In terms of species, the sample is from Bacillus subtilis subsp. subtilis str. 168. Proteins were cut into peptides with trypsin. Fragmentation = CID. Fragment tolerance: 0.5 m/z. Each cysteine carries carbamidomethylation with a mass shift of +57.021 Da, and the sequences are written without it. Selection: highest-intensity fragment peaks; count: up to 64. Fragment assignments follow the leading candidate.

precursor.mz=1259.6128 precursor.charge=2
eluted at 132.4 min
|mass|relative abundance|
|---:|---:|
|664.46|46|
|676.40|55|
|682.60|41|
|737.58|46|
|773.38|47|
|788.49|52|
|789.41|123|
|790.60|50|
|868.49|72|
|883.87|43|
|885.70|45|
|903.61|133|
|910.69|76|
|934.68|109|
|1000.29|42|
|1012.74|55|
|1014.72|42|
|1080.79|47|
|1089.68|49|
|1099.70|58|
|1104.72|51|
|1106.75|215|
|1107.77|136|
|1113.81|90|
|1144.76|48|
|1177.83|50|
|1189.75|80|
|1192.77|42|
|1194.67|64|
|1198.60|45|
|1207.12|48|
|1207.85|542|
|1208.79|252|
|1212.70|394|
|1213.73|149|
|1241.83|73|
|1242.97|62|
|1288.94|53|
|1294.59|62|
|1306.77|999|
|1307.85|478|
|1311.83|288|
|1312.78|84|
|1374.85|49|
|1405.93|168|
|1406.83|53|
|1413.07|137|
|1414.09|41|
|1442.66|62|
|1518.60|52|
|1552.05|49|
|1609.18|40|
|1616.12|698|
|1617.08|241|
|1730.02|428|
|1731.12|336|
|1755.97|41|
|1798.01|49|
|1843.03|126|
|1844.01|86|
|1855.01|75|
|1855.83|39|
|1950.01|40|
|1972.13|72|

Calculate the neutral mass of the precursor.
2517.211 Da, from (m/z − 1.00728) × 2.

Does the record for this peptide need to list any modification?
Yes, report oxidation on M19.

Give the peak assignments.
ion	m/z
y6+	664.46
y9+	934.68
y11+	1106.75
y12+	1207.85
y13+	1306.77
y14+	1405.93
y16+	1616.12
y17+	1730.02
y18+	1843.03
y19+	1972.13
b6+	676.40
b7+	789.41
b8+	903.61
b10+	1113.81
b11+	1212.70
b12+	1311.83
b13+	1413.07
b17+	1755.97
b18+	1855.01
y11-NH3+	1089.68
y12-H2O+	1189.75
y13-H2O+	1288.94
b8-H2O+	885.70
b11-H2O+	1194.67
b7+ isotope	790.60
y11+ isotope	1107.77
y12+ isotope	1208.79
b11+ isotope	1213.73
y13+ isotope	1307.85
b12+ isotope	1312.78
y14+ isotope	1406.83
b13+ isotope	1414.09
y16+ isotope	1617.08
y17+ isotope	1731.12
y18+ isotope	1844.01
b18+ isotope	1855.83

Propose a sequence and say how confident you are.
DCSIAEINPLVVTGDGNVM(ox)ALDAK
Confidence in the match: 0.99
Also possible: none close

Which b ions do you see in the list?
b6, b7, b8, b10, b11, b12, b13, b17 and b18.

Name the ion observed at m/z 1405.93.
It is y14+ at m/z 1405.93: the last 14 residues (VVTGDGNVMALDAK), charge 1+.

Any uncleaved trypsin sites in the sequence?
Zero missed sites.

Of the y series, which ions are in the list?
y6, y9, y11, y12, y13, y14, y16, y17, y18 and y19.